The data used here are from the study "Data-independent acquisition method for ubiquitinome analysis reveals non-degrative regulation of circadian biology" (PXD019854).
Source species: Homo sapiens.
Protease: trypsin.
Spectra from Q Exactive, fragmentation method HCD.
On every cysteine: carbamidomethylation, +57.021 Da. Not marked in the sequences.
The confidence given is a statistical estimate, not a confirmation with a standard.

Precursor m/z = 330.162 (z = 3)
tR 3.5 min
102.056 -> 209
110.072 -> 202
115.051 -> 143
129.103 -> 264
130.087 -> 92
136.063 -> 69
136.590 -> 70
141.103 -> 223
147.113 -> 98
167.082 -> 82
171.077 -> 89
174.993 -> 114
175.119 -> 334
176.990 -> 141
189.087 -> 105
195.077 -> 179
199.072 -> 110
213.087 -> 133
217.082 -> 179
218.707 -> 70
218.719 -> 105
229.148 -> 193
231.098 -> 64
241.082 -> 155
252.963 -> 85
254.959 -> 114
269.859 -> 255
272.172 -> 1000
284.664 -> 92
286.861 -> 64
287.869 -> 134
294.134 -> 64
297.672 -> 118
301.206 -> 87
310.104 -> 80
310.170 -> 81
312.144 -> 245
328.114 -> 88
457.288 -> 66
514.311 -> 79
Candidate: EESEK(gg)PR
Probability correct: 0.85
Modified residues: a diglycine remnant of ubiquitin on K5; Calculated mass: 987.4621 Da; Cleavages seen: 3 of 6; Protein: Chromobox protein homolog 1 (CBX1, P83916); Measured neutral mass: 987.464 Da; Order not shown by the fragments: E1-E4
Fragment ions: 272.172 -> y2, 175.119 -> y1, 102.056 -> a1, 241.082 -> b2-H2O, 328.114 -> b3-H2O, 514.311 -> y3, 136.590 -> y2²⁺, 231.098 -> a2